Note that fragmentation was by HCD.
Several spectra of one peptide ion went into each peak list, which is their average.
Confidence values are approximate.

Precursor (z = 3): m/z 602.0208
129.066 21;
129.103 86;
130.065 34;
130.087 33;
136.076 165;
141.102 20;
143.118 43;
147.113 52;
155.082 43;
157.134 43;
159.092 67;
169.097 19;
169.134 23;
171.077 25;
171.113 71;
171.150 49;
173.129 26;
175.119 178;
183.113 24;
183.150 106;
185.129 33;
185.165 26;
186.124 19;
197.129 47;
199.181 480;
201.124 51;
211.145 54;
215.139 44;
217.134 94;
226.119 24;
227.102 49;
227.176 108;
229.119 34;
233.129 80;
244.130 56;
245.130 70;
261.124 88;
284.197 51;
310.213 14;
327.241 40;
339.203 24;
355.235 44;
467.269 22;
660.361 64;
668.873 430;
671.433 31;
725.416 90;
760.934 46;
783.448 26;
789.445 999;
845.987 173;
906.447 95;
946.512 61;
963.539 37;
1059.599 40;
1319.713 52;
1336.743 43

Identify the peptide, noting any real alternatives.
IIGALPYLYEINLRR
P(correct): 0.99

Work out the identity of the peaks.
789.445: y13++ | 199.181: a2+ | 668.873: y10++ | 175.119: y1+ | 845.987: y14++ | 136.076: immonium Y | 227.176: b2+ | 183.150: int. LP-CO | 725.416: y11++ | 261.124: int. PY | 233.129: int. PY-CO | 171.113: int. IG | 660.361: y10-NH3++ | 946.512: y7-NH3+ | 211.145: int. LP | 1319.713: y10-NH3+ | 284.197: b3+ | 760.934: y12++ | 355.235: b4+ | 143.118: int. IG-CO | 157.134: int. AL-CO | 1336.743: y10+ | 1059.599: y8-NH3+ | 327.241: a4+ | 963.539: y7+ | 185.129: int. AL | 671.433: y5+ | 783.448: y6-NH3+ | 339.203: int. GALP | 129.066: int. GA

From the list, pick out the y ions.
y1, y5, y7, y10, y11, y12, y13 and y14.